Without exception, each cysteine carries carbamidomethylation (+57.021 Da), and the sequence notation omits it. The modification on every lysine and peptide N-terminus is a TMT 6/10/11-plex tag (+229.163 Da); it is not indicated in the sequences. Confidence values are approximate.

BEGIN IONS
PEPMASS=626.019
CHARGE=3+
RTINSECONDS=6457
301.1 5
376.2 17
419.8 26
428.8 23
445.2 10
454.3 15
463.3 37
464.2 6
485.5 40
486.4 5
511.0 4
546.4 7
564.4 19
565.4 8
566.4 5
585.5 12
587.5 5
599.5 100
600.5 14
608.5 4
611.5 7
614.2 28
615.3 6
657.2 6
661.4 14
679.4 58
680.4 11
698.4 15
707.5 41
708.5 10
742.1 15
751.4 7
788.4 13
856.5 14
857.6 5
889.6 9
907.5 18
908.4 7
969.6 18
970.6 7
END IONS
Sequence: GPQVSSALN[Deamidated]LDTSK
Certainty: very likely
Modified residues: deamidation on N9
Molecular formula: C75[13C]8H140N18[15N]2O28
Theoretical neutral mass: 1875.0355 Da
Matched intensity: 80%
Bonds covered: 8 of 13
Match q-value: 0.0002
Measured neutral mass: 1875.035 Da
Residues the ladder does not order: G1-V4, S6-A7, N9-L10
Fragment annotation: 376.2 y1, 419.8 b7-H2O++, 428.8 b7++, 445.2 y2-H2O or y6-H2O++, 454.3 y6++, 463.3 y2, 464.2 y2 13C, 485.5 b8++, 511.0 y7++, 564.4 y3, 565.4 y3 13C, 599.5 b10++, 611.5 b4, 657.2 b11++, 661.4 y4-H2O, 679.4 y4, 698.4 b5, 707.5 b12++, 742.1 b13-H2O++, 856.5 b7, 857.6 b7 13C, 889.6 y6-H2O, 907.5 y6, 908.4 y6 13C, 969.6 b8, 970.6 b8 13C

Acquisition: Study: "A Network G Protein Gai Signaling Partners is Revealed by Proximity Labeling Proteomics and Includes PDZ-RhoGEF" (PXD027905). Source organism: Homo sapiens. Reduction with DTT, chloroacetamide alkylation, trypsin digestion, C18 desalting, TMT10plex labeling, pooled, high-pH reversed-phase fractionation into 8 fractions; nano-LC C18 50 cm, Orbitrap Fusion, multinotch SPS-MS3 quantitation. enzyme=trypsin. Spectra were acquired by CID fragmentation; the instrument was Orbitrap Fusion. Fragment tolerance: 0.5 m/z.